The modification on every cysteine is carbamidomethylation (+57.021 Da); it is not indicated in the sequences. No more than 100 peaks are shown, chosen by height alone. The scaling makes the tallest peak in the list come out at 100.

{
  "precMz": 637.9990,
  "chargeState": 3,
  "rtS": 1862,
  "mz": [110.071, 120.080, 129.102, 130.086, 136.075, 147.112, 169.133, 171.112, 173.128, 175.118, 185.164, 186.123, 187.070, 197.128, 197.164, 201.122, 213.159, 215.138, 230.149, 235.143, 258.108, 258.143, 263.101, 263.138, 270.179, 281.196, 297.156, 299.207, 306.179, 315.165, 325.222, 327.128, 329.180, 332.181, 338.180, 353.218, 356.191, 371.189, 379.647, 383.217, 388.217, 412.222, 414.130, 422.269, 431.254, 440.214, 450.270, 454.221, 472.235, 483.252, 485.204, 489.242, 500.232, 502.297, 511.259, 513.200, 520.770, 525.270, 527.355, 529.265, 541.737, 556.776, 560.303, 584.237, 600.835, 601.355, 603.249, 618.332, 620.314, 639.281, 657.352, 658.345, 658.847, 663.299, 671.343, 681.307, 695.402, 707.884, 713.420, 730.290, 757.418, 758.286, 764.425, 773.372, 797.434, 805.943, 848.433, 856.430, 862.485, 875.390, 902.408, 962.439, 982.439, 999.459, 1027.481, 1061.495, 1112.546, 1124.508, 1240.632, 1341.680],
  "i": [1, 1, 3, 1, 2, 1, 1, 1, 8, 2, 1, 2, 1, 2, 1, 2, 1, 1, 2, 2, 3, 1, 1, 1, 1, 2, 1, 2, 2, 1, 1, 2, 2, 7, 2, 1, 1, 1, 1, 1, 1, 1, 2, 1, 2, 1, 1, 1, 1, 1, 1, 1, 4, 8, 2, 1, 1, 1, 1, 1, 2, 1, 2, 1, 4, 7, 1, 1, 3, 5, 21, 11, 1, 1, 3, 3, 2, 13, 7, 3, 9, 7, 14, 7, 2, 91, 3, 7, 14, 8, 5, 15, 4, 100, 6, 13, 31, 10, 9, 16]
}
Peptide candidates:
  SIGEAITKLPEDFQAHR (confidence 99%)
Mods: none
Molecular formula: C84H134N24O27
Calculated monoisotopic mass: 1910.9850 Da
Precursor error: -5.1 ppm
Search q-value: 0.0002
Measured neutral mass: 1910.975 Da
Order not fixed by the main ion series: S1-I2, E4-I6, F13-Q14, A15-H16
What each peak is: y1 (175.12) | y3 (383.22) | y5 (658.35) | y6 (773.37) | y7 (902.41) | y8 (999.46) | y8++ (500.23) | y9 (1112.55) | y9++ (556.78) | y10 (1240.63) | y11 (1341.68) | y11++ (671.34) | y15++ (856.43) | b2 (201.12) | b3 (258.14) | y8-NH3 (982.44) | b5-H2O (440.21) | a2 (173.13) | a3 (230.15) | int. IG (171.11) | int. GE (187.07) | int. IT-H2O (197.13) | int. IT (215.14) | int. GEA (258.11) | int. DF (263.10) | int. IGEA (371.19) | imm(H) (110.07) | imm(F) (120.08)

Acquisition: Sample species: Polytomella sp. SAG 198.80. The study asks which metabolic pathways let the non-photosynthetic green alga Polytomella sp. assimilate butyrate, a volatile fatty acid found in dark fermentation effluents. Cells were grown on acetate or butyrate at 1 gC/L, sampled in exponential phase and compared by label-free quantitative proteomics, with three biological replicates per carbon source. Experimental condition: strain: SAG 198.80; material: cells; medium: HBP medium with butyrate (1 gC/L); time: exponential growth phase. The protein sample was treated with trypsin for digestion. Which instrument? Q Exactive HF.